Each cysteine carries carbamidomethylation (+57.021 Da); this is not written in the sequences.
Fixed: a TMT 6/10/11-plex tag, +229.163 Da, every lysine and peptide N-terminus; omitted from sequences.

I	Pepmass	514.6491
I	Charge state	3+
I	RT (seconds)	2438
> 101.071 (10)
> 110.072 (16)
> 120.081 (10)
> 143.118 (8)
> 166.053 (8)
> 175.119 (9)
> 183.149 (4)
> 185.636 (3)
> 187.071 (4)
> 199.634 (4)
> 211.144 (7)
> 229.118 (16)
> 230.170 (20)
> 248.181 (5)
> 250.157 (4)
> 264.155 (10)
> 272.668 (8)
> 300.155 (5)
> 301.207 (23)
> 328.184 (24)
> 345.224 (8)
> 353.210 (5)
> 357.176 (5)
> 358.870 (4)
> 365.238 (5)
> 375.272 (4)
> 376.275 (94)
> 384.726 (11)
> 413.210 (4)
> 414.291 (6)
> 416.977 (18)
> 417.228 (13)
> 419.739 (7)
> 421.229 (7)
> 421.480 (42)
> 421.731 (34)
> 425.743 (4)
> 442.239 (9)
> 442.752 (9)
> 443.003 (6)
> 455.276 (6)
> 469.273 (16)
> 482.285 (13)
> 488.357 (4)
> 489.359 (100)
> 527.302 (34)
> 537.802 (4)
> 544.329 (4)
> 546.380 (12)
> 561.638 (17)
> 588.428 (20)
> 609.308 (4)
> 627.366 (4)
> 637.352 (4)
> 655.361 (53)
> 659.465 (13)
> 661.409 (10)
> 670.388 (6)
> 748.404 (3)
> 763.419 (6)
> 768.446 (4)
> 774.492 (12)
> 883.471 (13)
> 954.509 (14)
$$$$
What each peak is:
mz,ion
101.071,imm. Q
187.071,internal DA
229.118,internal LD
230.170,intact tag
300.155,internal LDA
301.207,b1
357.176,internal QLD
376.275,y1
489.359,y2
527.302,b3
588.428,y3
627.366,a4
637.352,b4-H2O
655.361,b4
659.465,y4
768.446,b5
774.492,y5
883.471,b6
954.509,b7
Ranked matches: {"APEQLDAVLK": "99%"}
PTMs: only the fixed ones
Molecular formula: C64[13C]8H122N14[15N]2O20
Calculated monoisotopic mass: 1540.9230 Da
Precursor error: +1.6 ppm
Matched intensity: 52%
Cleavages seen: 8 of 9
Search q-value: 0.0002
Source protein: 5-methyltetrahydropteroyltriglutamate--homocysteine methyltransferase (metE, A0ABX6NJU3)
Organism: Oceanidesulfovibrio marinus
Stretches of unproven order: P2-E3

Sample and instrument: The sample is from Oceanidesulfovibrio marinus. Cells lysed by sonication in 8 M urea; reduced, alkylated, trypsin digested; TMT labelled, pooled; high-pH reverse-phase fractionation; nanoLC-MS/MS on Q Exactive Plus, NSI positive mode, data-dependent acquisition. Sample conditions: run type: fraction series; strain: CS1; material: cells. Protein cleavage by trypsin. Note that the data were acquired on Q Exactive Plus with HCD fragmentation.